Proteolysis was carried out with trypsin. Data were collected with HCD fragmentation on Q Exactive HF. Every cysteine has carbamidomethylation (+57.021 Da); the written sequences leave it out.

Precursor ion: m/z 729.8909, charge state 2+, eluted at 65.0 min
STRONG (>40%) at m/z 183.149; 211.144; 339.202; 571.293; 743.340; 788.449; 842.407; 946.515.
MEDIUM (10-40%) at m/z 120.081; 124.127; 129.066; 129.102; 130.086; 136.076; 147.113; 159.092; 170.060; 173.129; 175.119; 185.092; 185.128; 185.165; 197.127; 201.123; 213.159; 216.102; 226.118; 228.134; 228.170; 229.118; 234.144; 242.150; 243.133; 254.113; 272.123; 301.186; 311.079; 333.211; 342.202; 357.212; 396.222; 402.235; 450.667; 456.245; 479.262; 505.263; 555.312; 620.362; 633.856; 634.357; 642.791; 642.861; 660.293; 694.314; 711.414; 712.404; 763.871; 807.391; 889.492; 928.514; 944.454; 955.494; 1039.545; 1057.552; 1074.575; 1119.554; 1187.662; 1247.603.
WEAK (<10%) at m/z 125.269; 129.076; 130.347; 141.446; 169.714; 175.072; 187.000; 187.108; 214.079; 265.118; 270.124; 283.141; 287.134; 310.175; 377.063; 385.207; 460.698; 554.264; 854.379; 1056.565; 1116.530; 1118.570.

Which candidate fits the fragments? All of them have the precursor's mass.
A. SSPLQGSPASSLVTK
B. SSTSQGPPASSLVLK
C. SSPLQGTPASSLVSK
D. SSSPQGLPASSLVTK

C fits best.

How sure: very high
Identified fragments:
ion	m/z
y1-H2O	129.102
y1-NH3	130.086
y1	147.113
b2	175.072
y2	234.144
b3-H2O	254.113
b3	272.123
int(QGT)	287.134
y3	333.211
int(PLQ)	339.202
a4	357.212
b4	385.207
int(PLQG)	396.222
int(PASSL)	456.245
int(PASSLV)	555.312
y6	620.362
y13-H2O++	633.856
y13-H2O++ isotope	634.357
y13++	642.861
y8	788.449
y9	889.492
y10-H2O	928.514
y10	946.515
y11-H2O	1056.565
y11-NH3	1057.552
y11	1074.575
y12	1187.662